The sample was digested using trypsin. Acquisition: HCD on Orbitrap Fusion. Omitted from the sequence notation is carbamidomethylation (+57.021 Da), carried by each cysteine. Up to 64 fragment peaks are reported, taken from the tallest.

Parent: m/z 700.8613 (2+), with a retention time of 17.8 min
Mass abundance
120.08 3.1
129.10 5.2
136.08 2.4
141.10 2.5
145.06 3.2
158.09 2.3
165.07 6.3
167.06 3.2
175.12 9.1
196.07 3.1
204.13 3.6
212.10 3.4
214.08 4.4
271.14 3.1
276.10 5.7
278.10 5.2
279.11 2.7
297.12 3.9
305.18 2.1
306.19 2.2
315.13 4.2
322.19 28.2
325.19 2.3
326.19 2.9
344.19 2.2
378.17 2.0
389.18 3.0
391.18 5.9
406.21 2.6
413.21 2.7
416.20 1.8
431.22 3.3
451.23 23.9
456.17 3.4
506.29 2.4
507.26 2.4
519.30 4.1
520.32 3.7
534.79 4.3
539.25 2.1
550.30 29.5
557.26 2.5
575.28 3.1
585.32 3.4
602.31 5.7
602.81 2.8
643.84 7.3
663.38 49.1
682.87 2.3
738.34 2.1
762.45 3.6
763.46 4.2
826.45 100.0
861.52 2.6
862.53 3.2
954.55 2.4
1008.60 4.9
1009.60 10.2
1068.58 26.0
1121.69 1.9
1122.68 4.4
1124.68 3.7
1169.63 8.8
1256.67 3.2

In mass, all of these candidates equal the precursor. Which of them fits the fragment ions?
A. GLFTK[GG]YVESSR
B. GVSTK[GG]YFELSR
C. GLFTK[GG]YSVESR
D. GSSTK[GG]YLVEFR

Answer D: GSSTK[GG]YLVEFR.

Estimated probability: 99%
Labelled peaks:
immonium F 120.08
immonium Y 136.08
b2 145.06
y1-17 158.09
y1 175.12
b3-18 214.08
b4-18 315.13
y2 322.19
int. TK[GG] 344.19
int. K[GG]Y 406.21
int. STK[GG]-18 413.21
int. STK[GG] 431.22
y3 451.23
int. TK[GG]Y 507.26
y7^2 534.79
y4 550.30
b5-18 557.26
b5 575.28
y8^2 585.32
y5 663.38
b6 738.34
y6 826.45
y7 1068.58
y8 1169.63
y9 1256.67